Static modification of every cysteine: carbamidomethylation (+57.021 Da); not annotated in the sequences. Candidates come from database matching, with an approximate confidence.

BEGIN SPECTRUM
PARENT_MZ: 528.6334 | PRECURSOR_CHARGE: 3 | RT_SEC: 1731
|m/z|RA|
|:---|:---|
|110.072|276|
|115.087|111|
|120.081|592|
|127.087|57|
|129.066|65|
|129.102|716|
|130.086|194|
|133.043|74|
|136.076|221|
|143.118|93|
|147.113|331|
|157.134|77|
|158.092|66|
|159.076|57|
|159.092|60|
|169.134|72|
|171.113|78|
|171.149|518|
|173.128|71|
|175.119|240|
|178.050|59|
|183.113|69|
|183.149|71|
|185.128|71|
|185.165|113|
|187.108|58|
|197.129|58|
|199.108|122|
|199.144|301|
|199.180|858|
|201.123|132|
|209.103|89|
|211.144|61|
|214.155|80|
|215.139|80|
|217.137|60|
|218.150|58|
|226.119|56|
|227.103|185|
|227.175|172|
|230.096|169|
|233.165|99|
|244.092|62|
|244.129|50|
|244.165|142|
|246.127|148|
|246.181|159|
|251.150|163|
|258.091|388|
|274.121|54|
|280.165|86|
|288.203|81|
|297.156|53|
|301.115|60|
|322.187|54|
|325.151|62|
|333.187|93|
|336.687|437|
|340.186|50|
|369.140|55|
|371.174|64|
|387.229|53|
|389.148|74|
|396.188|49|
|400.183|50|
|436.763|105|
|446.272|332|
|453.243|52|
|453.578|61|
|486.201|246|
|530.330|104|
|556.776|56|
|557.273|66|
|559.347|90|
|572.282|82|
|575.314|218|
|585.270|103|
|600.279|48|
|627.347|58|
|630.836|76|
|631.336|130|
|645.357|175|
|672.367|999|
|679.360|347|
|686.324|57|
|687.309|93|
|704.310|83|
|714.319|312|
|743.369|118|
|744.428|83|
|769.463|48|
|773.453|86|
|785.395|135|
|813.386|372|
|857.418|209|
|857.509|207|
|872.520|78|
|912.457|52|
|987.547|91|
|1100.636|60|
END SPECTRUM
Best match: IIPCLDVKDGQVVK
How sure: very high, 99%
PTMs: only the fixed ones; Elemental formula: C70H122N18O21S; Intensity explained: 30%; Bond coverage: 11 of 13; Source protein: Imidazole glycerol phosphate synthase subunit HisF (hisF, B6EJ93); Location: 6-19; Observed mass: 1582.878 Da
Matched peaks: {"199.18": "a2", "129.10": "y1-18", "679.36": "y12^2", "147.11": "y1", "486.20": "internal PCLD", "130.09": "y1-17", "645.36": "y6", "227.18": "b2", "246.18": "y2", "436.76": "y8^2", "530.33": "y5", "585.27": "internal PCLDV", "987.55": "y9", "773.45": "y7", "872.52": "y8", "630.84": "y11^2", "389.15": "internal CLD", "133.04": "imm(C(cam))", "173.13": "y3^2", "371.17": "internal IPC", "453.58": "y12^3+i", "301.12": "internal DGQ", "1100.64": "y10", "627.35": "y6-18", "387.23": "y7^2", "453.24": "y12^3", "400.18": "internal DGQV"}

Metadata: Origin (species): Aliivibrio salmonicida LFI1238. The sample: strain: LFI1238; medium: minimal medium with 1% beta-chitin as sole carbon source; time: mid-exponential phase. Digestion was done with trypsin. MS2 spectra: HCD, acquired on Q Exactive.